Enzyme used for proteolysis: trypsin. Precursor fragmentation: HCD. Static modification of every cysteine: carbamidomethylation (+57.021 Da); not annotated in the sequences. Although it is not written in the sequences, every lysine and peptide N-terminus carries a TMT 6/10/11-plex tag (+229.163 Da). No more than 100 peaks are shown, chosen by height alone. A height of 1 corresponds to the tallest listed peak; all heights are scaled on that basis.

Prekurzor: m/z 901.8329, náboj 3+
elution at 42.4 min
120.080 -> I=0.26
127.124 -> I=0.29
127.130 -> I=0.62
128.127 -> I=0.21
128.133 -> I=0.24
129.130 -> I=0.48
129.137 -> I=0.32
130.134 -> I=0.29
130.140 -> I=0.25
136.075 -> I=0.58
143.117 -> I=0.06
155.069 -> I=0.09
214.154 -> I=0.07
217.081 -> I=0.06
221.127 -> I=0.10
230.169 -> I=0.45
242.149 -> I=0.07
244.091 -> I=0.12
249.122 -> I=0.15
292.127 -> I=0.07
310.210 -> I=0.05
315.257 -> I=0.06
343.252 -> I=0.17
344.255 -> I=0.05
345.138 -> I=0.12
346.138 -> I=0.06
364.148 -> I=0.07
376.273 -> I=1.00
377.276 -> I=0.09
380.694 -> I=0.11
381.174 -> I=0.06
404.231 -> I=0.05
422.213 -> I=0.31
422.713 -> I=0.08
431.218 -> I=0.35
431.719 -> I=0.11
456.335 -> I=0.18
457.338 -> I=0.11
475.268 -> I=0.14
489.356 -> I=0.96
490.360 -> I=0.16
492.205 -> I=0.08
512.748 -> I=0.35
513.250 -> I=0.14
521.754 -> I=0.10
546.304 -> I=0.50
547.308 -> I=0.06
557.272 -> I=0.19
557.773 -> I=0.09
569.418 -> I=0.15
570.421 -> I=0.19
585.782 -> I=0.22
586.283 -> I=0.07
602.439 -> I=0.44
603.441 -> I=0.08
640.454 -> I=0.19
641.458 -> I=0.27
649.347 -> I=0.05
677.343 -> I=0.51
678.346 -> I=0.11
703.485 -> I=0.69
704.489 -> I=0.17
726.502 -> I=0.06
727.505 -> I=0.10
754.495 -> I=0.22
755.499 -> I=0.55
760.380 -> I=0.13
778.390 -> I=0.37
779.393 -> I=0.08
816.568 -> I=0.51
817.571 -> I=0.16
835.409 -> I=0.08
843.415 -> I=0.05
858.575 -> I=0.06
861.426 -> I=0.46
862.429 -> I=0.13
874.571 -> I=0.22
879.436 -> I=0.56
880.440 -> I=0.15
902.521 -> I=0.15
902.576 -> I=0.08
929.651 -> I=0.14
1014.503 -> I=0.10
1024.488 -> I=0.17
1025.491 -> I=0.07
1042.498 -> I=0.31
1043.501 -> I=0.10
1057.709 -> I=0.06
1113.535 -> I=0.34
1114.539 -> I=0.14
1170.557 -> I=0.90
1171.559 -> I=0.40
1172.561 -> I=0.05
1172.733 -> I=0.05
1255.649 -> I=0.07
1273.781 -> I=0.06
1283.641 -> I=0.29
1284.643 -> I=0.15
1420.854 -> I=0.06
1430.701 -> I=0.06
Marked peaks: y1 +K at 376.273; y2 +L at 489.356; y3 +L at 602.439; y4 +T at 703.485; y5 +L at 816.568; y6 +L at 929.651; y7 +Q at 1057.709; y8 +D at 1172.733; y9 +T at 1273.781; y10 +F at 1420.854; b2 +SS at 404.231; b3 +A at 475.268; b4 +A at 546.304; b5 +M at 677.343; b6 +T at 778.390; b7 +T at 879.436; b8 +Y at 1042.498; b9 +A at 1113.535; b10 +G at 1170.557; b11 +I at 1283.641; b12 +F at 1430.701; b6-H2O at 760.380; b7-H2O at 861.426; b8-H2O at 1024.488; a5 at 649.347; a8 at 1014.503; a11 at 1255.649; internal QL-CO at 214.154; internal TD at 217.081; internal FT-CO at 221.127; internal QL at 242.149; internal DQ at 244.091; internal FT at 249.122; internal YAG at 292.127; internal TDQ at 345.138; internal FTD-H2O at 346.138; internal FTD at 364.148; internal FTDQ at 492.205; F immonium at 120.080; Y immonium at 136.075; cleaved tag at 230.169; reporter ion at 127.124; reporter ion at 127.130; reporter ion at 128.127; reporter ion at 128.133; reporter ion at 129.130; reporter ion at 129.137; reporter ion at 130.134; reporter ion at 130.140; y1 iso1 at 377.276; y2 iso1 at 490.360; b4 iso1 at 547.308; y3 iso1 at 603.441; b5 iso1 at 678.346; y4 iso1 at 704.489; b6 iso1 at 779.393; y5 iso1 at 817.571; b7-H2O iso1 at 862.429; b7 iso1 at 880.440; b8-H2O iso1 at 1025.491; b8 iso1 at 1043.501; b9 iso1 at 1114.539; b10 iso1 at 1171.559; b10 iso2 at 1172.561; b11 iso1 at 1284.643
Proposed sequence: SSAAMTTYAGIFTDQLLTLLK [99%]
Mods: only the fixed ones; Calculated monoisotopic mass: 2702.4970 Da; Error: -7.5 ppm; Cleavages seen: 19 of 20; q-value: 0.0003; Neutral mass: 2702.477 Da